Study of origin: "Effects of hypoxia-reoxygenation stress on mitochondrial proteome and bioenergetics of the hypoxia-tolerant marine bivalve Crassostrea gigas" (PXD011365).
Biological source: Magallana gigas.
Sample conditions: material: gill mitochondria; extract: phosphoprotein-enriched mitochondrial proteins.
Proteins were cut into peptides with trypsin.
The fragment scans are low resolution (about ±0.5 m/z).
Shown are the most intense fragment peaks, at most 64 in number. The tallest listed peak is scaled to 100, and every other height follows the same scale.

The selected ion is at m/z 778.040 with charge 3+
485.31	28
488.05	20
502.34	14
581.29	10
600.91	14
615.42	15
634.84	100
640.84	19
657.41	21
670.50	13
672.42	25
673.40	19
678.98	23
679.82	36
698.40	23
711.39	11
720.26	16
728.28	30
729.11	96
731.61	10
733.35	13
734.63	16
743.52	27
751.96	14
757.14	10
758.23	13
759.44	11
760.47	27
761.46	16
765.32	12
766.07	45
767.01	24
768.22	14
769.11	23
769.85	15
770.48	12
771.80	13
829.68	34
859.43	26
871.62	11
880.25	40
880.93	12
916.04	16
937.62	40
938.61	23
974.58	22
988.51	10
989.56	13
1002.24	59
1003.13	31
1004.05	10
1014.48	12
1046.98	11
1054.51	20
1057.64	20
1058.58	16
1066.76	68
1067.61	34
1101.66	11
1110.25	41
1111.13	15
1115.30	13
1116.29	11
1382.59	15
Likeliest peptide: LSEEDTDGERPEPVYLMVPR 99%
Mods: none
Monoisotopic mass: 2331.1053 Da
Explained intensity: 37%
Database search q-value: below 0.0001
Neutral mass: 2331.098 Da
Stretches of unproven order: D7-G8, P11-E12, V14-L16, M17-R20
Peak assignments:
m/z 502.34: y(4)
m/z 600.91: y(10)++
m/z 615.42: y(5) or b(11)++
m/z 678.98: y(11)++
m/z 679.82: b(12)++
m/z 728.28: b(13)++
m/z 743.52: y(12)++
m/z 760.47: y(6)-H2O
m/z 761.46: y(6)-H2O M+1
m/z 829.68: y(14)++
m/z 859.43: b(15)++ or y(7)-H2O
m/z 880.25: y(15)++
m/z 916.04: b(16)++
m/z 937.62: y(16)++
m/z 974.58: y(8)
m/z 1002.24: y(17)++
m/z 1066.76: y(18)++
m/z 1110.25: y(19)++